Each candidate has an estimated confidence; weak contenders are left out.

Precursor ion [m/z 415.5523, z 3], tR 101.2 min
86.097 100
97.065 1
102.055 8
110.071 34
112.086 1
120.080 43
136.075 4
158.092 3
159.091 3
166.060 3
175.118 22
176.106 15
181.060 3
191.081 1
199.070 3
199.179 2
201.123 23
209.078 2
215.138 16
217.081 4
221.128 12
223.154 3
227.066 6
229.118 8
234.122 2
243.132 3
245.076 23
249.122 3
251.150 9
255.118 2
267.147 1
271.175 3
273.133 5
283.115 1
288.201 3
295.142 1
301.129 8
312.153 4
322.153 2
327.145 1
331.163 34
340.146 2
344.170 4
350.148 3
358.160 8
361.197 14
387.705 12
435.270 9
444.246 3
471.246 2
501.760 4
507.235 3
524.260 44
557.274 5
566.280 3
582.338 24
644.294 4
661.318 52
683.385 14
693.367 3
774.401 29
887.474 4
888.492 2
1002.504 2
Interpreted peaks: immonium L/I (86.10); y4 (661.32); y3 (524.26); y4++ (331.16); immonium H (110.07); y5 (774.40); internal-DI-CO (201.12); internal-ED (245.08); y1 (175.12); a2 (215.14); y2 (361.20); y5++ (387.71); internal-LH (251.15); internal-HY (301.13); b3 (358.16); internal-DI (229.12); immonium E (102.06); internal-ED-H2O (227.07); internal-HY-CO (273.13); y8-H2O++ (557.27); y4-NH3 (644.29); y7++ (501.76); immonium Y (136.08); y2-NH3 (344.17); internal-ED-CO (217.08); b2 (243.13); y6++ (444.25); y1-NH3 (158.09); internal-YW (350.15); y8++ (566.28); y3-NH3 (507.24); internal-LH-CO (223.15); immonium W (159.09); b3-H2O (340.15); y7 (1002.50); internal-YW-CO (322.15); b4 (471.25); immonium R-NH3 (112.09)
Putative peptide: LEDILHYWR (almost certain)
Modified residues: none | Chemical formula: C59H85N15O15 | Theoretical neutral mass: 1243.6350 Da | Cleavages seen: 8 of 8 | Order not fixed by the main ion series: none

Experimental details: The sample is from Mytilus edulis. The peptides come from proteins digested with trypsin. Instrument = Q Exactive.